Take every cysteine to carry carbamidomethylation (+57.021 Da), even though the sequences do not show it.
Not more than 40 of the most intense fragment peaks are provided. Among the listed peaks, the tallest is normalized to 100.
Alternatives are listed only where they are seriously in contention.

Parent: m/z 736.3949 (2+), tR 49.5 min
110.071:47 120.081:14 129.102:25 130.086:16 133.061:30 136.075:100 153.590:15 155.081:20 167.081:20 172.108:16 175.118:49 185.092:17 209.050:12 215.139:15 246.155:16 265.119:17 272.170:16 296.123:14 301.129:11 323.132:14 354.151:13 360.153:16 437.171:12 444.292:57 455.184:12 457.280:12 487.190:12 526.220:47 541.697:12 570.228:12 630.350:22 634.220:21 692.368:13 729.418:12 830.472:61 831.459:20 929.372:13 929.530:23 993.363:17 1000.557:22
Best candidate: QAGTNAVTVADGVIR
Estimated probability: 90%
PTMs: none
Elemental formula: C61H106N20O22
Precursor mass error: -2.6 ppm
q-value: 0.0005
Protein: RND-type efflux transporter, transmembrane pump (NITMOv2_3976, A0A0K2GHC6)
Taxon: Nitrospira moscoviensis
Identified fragments: a2 = 172.108, y1 = 175.118, y4 = 444.292, b5-NH3 = 455.184, b6-NH3 = 526.220, y6 = 630.350, y7 = 729.418, y8 = 830.472, y9 = 929.530, y10 = 1000.557

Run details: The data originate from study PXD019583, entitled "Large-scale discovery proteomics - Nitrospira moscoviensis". The sample under study is from Nitrospira moscoviensis. For digestion, trypsin was used. Measurements were performed with Q Exactive as the instrument.